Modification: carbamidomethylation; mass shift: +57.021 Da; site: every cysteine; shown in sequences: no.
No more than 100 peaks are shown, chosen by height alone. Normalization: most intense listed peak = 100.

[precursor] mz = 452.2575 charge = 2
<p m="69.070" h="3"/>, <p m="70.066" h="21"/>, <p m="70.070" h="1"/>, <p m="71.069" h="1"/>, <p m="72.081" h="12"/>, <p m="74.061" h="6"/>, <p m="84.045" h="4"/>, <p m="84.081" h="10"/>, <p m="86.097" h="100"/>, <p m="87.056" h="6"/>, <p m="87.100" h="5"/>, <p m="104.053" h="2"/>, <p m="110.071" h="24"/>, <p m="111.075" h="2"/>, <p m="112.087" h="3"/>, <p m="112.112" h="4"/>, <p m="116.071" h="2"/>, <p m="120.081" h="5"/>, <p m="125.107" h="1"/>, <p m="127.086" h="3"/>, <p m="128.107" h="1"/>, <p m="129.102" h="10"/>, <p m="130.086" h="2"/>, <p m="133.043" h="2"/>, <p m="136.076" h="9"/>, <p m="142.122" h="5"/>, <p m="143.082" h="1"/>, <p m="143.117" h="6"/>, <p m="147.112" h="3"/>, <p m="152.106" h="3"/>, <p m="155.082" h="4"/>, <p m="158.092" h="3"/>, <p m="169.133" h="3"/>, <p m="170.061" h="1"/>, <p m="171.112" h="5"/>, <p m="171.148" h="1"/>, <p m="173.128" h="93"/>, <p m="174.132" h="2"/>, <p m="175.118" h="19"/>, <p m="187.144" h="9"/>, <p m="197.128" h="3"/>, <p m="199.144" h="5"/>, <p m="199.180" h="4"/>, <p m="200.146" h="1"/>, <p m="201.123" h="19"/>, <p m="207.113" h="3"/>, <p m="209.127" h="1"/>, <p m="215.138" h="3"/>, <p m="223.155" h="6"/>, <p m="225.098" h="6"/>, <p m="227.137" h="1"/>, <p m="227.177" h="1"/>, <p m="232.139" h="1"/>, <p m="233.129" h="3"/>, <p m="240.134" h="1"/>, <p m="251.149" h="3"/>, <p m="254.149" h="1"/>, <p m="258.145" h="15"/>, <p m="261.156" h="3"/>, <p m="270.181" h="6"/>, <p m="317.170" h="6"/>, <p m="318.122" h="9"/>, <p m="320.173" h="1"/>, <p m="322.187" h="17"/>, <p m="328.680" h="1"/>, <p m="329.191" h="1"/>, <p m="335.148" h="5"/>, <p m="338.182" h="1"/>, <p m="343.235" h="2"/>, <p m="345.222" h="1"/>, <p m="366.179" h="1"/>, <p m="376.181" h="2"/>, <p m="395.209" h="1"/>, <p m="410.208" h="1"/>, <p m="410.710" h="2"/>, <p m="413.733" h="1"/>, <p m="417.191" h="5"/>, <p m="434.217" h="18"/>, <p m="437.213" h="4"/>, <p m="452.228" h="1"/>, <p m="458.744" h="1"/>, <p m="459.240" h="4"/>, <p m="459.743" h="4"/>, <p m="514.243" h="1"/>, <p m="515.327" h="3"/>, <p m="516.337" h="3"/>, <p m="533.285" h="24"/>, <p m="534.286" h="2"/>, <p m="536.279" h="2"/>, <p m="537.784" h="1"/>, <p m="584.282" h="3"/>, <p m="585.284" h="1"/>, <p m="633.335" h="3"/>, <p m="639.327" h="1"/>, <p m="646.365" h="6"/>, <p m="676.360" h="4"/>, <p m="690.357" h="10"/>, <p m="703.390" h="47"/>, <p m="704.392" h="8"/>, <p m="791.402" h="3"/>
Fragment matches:
ion	m/z
imm V	72.08
imm L/I	86.10
imm L/I isotope	87.10
imm R-NH3	112.09
imm C(cam)	133.04
LG-CO internal	143.12
y1-NH3	158.09
LG internal	171.11
VV-CO internal	171.15
a2	173.13
a2 isotope	174.13
y1	175.12
VV internal	199.14
VV internal isotope	200.15
b2	201.12
b3-H2O	240.13
b3	258.15
GLV internal	270.18
y2-NH3	318.12
y2	335.15
y3-NH3	417.19
y3	434.22
y4	533.29
y4 isotope	534.29
y5	646.37
y6	703.39
y6 isotope	704.39
Likeliest peptide: SLGLVVCR
Conf.: very high
PTMs: only the fixed ones; Elemental formula: C38H70N12O11S; Precursor error: -0.4 ppm; Cleavages seen: 6 of 7; Taxon: Dreissena polymorpha

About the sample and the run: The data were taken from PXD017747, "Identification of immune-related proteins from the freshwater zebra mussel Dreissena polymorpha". The sample analysed here came from Dreissena polymorpha. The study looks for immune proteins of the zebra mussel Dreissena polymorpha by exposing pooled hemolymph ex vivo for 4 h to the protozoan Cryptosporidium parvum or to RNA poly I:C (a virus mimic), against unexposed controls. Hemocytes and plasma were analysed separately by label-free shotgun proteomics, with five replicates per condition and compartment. The protein sample was treated with trypsin for digestion. What were the spectra measured on? Q Exactive HF.